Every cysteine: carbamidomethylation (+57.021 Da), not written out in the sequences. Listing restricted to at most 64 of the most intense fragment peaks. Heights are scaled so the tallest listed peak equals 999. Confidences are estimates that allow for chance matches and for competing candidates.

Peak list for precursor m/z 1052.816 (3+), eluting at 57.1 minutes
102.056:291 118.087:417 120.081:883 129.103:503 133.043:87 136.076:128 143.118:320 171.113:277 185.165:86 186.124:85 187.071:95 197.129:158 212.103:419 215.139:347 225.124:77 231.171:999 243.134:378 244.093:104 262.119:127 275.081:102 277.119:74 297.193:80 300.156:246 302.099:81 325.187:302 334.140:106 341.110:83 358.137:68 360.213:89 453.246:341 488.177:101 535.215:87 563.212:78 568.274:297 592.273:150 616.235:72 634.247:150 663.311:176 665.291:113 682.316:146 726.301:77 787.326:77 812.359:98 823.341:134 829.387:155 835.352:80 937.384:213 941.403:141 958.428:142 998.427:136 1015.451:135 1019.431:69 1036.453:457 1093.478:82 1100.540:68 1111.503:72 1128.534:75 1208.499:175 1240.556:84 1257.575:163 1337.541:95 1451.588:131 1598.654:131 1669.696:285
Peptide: KYGQDACNVGDEGGFAPNIQDNFEGLELV [very strong]
Molecular formula: C136H202N36O49S
Measured neutral mass: 3155.426 Da
Order taken from the database: K1-D5, P17-L26
Peaks accounted for: 102.056: imm E | 118.087: y(1) | 120.081: imm F | 133.043: imm C(cam) | 136.076: imm Y | 143.118: int GL-CO | 171.113: int GL | 187.071: int DA | 212.103: int PN | 215.139: int LE-CO | 225.124: int LE-H2O | 231.171: y(2) | 243.134: int LE | 244.093: int QD | 262.119: int NF | 275.081: int CN | 277.119: int FE | 300.156: int EGL | 302.099: int GDE | 325.187: int PNI | 334.140: int FEG | 358.137: int QDN | 360.213: y(3) | 453.246: int PNIQ | 568.274: int PNIQD | 592.273: b(5) | 663.311: b(6) | 682.316: int PNIQDN | 726.301: b(14)²⁺ | 823.341: b(7) | 835.352: b(16)²⁺ | 937.384: b(8) | 1019.431: b(9)-NH3 | 1036.453: b(9) | 1093.478: b(10) | 1208.499: b(11) | 1337.541: b(12) | 1451.588: b(14) | 1598.654: b(15) | 1669.696: b(16)

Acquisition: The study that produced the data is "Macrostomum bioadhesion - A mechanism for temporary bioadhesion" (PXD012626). Sample species: Macrostomum lignano. Conditions of this sample: strain: DV1; material: tail tissue; extract: deglycosylated. Peptides were generated by digestion with Lys-N. Precursors were fragmented using HCD; instrument: Q Exactive.